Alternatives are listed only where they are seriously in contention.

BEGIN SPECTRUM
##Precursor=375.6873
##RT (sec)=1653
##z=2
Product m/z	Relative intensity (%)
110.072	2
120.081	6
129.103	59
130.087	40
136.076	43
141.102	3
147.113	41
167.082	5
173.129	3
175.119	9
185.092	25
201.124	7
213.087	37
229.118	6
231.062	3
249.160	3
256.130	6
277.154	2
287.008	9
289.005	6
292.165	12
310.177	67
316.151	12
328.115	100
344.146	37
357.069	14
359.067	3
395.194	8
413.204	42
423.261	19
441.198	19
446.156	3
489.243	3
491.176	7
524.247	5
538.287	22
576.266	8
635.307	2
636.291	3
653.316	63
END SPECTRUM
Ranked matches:
1. PN(deam)DIYK (uncertain)
2. PN(deam)DLYK (uncertain)
Precursor neutral mass: 749.360 Da
Ion assignments for the first candidate:
y1-18	129.103
y1-17	130.087
immonium Y	136.076
y1	147.113
a2	185.092
int(DI-28)	201.124
b2	213.087
int(DI)	229.118
int(N(deam)D)	231.062
int(IY-28)	249.160
int(IY)	277.154
y2-18	292.165
y2	310.177
b3	328.115
int(N(deam)DI)	344.146
a4	413.204
y3	423.261
b4	441.198
y4	538.287
y5-18	635.307
y5-17	636.291
y5	653.316

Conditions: The sample comes from Homo sapiens. Fragmentation was carried out by HCD.